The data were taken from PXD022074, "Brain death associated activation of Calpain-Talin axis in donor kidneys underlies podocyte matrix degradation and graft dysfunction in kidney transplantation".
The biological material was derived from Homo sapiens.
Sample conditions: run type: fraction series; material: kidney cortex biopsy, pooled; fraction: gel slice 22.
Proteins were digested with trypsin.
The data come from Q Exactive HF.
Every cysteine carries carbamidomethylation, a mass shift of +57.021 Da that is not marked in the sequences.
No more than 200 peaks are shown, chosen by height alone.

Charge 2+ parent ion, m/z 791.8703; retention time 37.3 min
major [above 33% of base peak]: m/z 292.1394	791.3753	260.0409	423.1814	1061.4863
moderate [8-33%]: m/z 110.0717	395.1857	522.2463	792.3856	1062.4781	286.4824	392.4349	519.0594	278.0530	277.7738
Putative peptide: [Delta:H(2)C(2)]-AGHMVPSDQGDMALK
Reliability: very low
Identified fragments: 110.0717: imm(H) | 292.1394: b3 | 395.1857: a4 | 423.1814: b4 | 522.2463: b5 | 1061.4863: y10